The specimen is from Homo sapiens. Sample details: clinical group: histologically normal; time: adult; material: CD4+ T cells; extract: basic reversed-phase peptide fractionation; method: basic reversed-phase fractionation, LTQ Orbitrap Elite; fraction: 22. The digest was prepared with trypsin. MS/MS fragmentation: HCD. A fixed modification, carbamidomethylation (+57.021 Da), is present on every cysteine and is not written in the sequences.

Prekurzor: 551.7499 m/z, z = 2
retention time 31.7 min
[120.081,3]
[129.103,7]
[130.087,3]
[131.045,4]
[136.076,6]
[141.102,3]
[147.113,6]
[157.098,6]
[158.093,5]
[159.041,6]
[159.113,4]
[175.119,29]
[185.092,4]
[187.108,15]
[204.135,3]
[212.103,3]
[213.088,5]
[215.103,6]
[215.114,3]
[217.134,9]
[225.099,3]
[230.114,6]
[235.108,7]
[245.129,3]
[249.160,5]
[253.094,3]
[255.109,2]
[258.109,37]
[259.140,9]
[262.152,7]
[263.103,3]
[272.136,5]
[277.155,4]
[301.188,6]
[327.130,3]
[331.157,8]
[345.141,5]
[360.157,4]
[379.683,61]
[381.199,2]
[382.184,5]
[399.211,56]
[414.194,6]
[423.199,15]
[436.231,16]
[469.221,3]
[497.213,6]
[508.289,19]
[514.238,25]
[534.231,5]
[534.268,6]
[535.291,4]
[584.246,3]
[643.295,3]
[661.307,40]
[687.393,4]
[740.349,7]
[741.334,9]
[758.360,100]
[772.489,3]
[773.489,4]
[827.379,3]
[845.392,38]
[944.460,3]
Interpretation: [+43.0058]-DVSPFDHSR
Conf.: 99%
Mods: carbamylation on the N-terminus; Monoisotopic mass: 1101.4839 Da; Precursor error: +1.2 ppm; Bonds covered: 8 of 8; Protein match: Tyrosine-protein phosphatase non-receptor type 1 (PTPN1, P18031); Measured neutral mass: 1101.485 Da
Assigned peaks: imm(F) 120.08, a1 131.05, int(SP-CO) 157.10, y1-NH3 158.09, b1 159.04, int(VS-CO) 159.11, y1 175.12, int(SP) 185.09, int(VS) 187.11, int(PF-CO) 217.13, int(HS) 225.10, a2 230.11, int(FD-CO) 235.11, int(PF) 245.13, int(DH) 253.09, b2 258.11, y2 262.15, int(FD) 263.10, b3-H2O 327.13, y5++ 331.16, b3 345.14, int(PFD) 360.16, y6++ 379.68, y3-H2O 381.20, y3-NH3 382.18, y3 399.21, y7-H2O++ 414.19, y7++ 423.20, y4-NH3 497.21, y4 514.24, int(PFDHS) 584.25, y5-H2O 643.30, y5 661.31, y6-H2O 740.35, y6-NH3 741.33, y6 758.36, y7-H2O 827.38, y7 845.39, y8 944.46